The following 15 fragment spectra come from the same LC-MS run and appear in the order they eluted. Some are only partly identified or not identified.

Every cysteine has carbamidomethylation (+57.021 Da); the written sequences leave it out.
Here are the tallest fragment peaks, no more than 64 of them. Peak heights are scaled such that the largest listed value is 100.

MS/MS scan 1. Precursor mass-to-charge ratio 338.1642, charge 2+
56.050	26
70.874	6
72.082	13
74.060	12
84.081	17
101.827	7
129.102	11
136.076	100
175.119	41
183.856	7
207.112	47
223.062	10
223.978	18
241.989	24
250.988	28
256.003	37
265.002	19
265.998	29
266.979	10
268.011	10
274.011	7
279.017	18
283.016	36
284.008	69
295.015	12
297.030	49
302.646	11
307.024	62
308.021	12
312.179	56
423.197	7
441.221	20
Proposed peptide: no confident match

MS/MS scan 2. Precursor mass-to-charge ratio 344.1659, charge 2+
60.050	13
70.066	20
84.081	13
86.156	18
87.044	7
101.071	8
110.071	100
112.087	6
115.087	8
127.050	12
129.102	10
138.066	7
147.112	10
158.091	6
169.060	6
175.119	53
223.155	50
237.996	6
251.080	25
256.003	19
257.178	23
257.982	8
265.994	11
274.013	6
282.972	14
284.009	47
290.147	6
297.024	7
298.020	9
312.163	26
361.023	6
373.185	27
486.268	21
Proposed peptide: none found

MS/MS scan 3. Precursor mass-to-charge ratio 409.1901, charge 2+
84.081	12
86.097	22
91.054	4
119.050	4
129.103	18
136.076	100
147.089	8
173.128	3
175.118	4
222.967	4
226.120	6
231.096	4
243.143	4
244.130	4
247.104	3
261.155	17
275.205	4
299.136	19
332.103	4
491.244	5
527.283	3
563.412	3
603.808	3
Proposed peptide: unidentified

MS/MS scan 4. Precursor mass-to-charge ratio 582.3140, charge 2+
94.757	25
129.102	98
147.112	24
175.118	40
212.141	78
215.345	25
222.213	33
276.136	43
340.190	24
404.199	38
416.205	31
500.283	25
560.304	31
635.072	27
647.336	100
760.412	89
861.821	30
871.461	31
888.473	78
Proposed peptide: M[Oxidation]KQLSSAQVR (0.80)
Peak annotations:
* 175.12 = y1
* 276.14 = b2
* 404.20 = b3
* 500.28 = y9-NH3(2+)
* 647.34 = y6
* 871.46 = y8-NH3
* 888.47 = y8

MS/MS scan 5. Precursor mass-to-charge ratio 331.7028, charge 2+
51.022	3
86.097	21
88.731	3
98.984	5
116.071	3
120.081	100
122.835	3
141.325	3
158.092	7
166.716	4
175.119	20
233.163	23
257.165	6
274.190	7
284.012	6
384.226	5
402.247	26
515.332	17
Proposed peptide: no peptide assigned

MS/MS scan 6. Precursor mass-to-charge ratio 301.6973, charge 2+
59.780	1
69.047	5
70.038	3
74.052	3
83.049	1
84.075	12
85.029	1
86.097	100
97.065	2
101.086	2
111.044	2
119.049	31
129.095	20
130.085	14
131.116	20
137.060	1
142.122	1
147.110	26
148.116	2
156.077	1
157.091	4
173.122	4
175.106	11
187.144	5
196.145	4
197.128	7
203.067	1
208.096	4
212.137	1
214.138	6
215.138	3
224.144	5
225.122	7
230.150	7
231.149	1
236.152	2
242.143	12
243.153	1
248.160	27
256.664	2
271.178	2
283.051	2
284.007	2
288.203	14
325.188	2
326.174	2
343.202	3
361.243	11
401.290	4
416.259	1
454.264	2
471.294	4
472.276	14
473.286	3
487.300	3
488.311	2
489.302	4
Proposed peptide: no peptide assigned

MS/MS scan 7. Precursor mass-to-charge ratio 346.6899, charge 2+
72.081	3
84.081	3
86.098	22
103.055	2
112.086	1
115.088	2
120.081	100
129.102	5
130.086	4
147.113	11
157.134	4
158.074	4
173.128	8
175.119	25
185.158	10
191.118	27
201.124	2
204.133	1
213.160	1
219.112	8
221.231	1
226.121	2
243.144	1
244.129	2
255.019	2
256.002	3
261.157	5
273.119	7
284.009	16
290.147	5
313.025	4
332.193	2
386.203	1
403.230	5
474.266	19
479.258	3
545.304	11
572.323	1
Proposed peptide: no peptide assigned

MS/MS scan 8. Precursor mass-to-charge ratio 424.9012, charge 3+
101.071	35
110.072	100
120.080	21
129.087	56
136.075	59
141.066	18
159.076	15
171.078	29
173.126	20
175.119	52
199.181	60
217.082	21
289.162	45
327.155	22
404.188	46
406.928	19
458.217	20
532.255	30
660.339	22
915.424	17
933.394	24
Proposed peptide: no reliable match

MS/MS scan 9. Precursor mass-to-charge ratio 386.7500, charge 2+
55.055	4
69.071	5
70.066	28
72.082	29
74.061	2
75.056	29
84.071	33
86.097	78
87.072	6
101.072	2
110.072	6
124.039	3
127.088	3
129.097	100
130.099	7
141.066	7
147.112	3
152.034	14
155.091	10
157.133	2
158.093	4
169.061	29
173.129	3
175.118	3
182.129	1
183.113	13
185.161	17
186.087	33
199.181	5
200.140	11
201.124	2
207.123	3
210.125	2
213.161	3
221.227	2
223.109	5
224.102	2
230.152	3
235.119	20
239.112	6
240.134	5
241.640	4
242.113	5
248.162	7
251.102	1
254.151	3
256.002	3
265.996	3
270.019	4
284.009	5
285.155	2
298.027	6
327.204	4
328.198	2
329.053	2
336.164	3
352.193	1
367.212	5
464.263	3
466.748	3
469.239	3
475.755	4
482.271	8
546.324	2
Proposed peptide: no peptide assigned

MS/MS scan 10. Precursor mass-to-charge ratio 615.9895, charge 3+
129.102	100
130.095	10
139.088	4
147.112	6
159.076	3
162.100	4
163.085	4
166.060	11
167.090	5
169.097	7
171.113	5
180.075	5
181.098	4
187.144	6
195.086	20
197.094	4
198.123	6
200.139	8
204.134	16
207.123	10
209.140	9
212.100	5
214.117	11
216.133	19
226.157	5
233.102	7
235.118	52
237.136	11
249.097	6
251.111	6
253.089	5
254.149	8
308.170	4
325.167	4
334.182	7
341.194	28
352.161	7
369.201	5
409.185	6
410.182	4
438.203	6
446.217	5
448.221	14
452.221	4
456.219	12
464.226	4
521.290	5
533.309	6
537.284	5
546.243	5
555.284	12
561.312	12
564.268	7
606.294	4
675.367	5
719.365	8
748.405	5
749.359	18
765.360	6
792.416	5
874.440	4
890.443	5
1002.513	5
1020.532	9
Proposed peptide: no confident match

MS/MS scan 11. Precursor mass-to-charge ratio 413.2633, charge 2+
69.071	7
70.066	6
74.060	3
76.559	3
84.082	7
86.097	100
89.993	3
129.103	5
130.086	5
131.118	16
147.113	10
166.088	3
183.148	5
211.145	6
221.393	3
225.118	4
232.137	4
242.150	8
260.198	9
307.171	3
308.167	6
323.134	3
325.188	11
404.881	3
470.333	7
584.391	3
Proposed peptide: IQNPIIK (0.60)
Peak annotations:
* 70.07 = imm P
* 84.08 = imm K-NH3
* 86.10 = imm L/I
* 129.10 = y1-H2O
* 130.09 = y1-NH3
* 147.11 = y1
* 183.15 = int. PI-CO
* 211.15 = int. PI
* 242.15 = b2
* 260.20 = y2
* 325.19 = int. NPI
* 470.33 = y4

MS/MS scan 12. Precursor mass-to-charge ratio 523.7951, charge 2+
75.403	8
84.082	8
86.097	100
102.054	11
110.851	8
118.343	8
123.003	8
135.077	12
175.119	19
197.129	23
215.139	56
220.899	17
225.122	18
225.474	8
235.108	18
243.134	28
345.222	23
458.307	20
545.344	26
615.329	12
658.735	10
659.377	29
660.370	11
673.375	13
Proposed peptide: unassigned

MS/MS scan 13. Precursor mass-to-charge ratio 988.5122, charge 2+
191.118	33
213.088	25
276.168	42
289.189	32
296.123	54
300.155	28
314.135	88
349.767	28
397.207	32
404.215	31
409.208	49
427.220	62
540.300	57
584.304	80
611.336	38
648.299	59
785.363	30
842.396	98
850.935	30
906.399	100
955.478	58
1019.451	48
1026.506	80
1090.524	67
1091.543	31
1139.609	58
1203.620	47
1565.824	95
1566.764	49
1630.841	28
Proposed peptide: AFKPDTIIALGGGSPM[Oxidation]DAAK (0.90)
Modifications: oxidation on M16; Calculated monoisotopic mass: 1975.0085 Da; Error: +0.7 ppm; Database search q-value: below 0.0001; Taxon: Streptococcus pneumoniae
Peak annotations:
* 191.12 = a2
* 289.19 = y3
* 296.12 = int. PDT-H2O
* 314.14 = int. PDT
* 404.22 = y4
* 427.22 = int. PDTI
* 584.30 = y6-CH4SO
* 648.30 = y6
* 906.40 = y10
* 1090.52 = y12
* 1139.61 = y13-CH4SO
* 1203.62 = y13
* 1565.82 = y17-CH4SO

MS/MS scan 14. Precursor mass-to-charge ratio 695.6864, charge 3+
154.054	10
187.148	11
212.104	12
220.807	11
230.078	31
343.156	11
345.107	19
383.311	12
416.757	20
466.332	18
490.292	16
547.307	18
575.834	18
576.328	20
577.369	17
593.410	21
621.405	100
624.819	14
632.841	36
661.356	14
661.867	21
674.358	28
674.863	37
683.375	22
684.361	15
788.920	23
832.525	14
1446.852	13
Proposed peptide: unassigned

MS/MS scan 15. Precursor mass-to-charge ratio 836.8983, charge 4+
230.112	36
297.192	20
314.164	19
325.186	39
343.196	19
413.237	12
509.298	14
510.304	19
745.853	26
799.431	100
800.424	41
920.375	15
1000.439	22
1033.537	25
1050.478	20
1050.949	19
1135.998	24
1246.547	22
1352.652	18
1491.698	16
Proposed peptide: GATILAEVVGYGNTCDAYHMTSPHPEGQGAIK (0.60)
Peak annotations:
* 230.11 = b3
* 325.19 = b4-H2O
* 343.20 = b4
* 413.24 = int. LAEV
* 509.30 = b6-H2O
* 799.43 = y8
* 1033.54 = y10
* 1050.48 = y19(2+)
* 1136.00 = y21(2+)
* 1352.65 = y13

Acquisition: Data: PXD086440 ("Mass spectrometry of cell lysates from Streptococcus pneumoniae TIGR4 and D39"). Species listed for the study: Streptococcus pneumoniae TIGR4 and Streptococcus pneumoniae D39. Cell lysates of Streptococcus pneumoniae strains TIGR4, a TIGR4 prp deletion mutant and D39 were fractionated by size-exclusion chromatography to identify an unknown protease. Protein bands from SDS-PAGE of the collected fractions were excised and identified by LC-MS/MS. The sample: strain: D39; genotype: wild type; material: cell lysate; extract: size-exclusion fractions 4-5, >10 kDa, SDS-PAGE band. The enzyme used for digestion was trypsin. MS/MS acquired on Q Exactive HF.